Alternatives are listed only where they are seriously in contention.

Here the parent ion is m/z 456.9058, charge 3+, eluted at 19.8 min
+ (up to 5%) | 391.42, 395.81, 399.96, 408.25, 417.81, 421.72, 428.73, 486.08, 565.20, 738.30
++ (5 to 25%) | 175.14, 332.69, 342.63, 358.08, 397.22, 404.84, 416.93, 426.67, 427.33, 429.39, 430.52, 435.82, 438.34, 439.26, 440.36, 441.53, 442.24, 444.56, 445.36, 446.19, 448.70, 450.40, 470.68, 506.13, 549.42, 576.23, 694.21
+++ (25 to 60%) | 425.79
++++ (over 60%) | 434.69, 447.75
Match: NRPAPGAEFAPNK (near certain)
Modifications: none | Formula: C60H93N19O18 | Mass error: +0.7 ppm | Backbone bonds with an ion: 5 of 12 | Observed mass: 1367.696 Da | Termini: one end was not made by the enzyme | Order not shown by the fragments: N1-A4, P5-A7, P11-K13
Matched peaks: 358.08 -> y3 | 429.39 -> y4 | 576.23 -> y5 | 439.26 -> b4 | 332.69 -> b7^2 | 397.22 -> b8^2 | 470.68 -> b9^2 | 506.13 -> b10^2

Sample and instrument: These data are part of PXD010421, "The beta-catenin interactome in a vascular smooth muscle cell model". Taxonomy: Rattus norvegicus. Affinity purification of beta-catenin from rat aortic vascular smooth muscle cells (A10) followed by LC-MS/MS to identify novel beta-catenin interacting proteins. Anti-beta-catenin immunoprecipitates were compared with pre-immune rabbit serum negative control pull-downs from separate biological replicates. Sample details: strain: A10 (ATCC CRL-1476); material: aortic vascular smooth muscle cells; medium: high glucose DMEM with 10% fetal bovine serum; treatment: rabbit serum control pull-down; extract: immunoprecipitate eluate. Proteins were digested with trypsin. Spectra were recorded on LTQ Orbitrap Elite using CID fragmentation. Low-resolution MS/MS; allow 0.5 m/z on fragment masses.